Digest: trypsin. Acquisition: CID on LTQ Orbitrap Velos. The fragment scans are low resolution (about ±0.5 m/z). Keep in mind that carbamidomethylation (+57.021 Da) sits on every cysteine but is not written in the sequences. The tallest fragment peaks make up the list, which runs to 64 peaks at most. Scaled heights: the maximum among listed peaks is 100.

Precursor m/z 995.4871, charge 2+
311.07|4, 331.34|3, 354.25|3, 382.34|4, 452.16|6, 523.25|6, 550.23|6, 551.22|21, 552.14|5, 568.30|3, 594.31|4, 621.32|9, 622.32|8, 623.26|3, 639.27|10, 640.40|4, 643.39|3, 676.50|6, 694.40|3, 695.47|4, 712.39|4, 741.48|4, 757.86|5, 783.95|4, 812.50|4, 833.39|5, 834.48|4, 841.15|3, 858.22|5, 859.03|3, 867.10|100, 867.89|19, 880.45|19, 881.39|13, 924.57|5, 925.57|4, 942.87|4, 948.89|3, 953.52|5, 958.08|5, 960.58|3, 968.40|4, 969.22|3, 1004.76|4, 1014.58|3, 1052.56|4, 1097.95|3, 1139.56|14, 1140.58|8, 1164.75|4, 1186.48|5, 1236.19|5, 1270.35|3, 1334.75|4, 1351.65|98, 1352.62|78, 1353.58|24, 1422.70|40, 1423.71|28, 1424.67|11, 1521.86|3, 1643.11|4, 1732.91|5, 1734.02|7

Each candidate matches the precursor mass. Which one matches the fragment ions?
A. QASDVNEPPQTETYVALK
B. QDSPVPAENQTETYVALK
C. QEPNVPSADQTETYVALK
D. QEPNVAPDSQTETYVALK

Option D. The b and y ions that match come to 5 for A, 5 for B, 9 for C and 13 for D.

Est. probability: 99%
Fragment matches:
331.34 y3
694.40 y6
924.57 y8
1052.56 y9
1139.56 y10
1351.65 y12
1422.70 y13
1521.86 y14
1732.91 y16
867.10 y16^2
568.30 b5
639.27 b6
452.16 b4-NH3
550.23 b5-H2O
551.22 b5-NH3
621.32 b6-H2O
833.39 b8-H2O
552.14 b5-NH3 isotope
640.40 b6 isotope
925.57 y8 isotope
1140.58 y10 isotope
1352.62 y12 isotope
1423.71 y13 isotope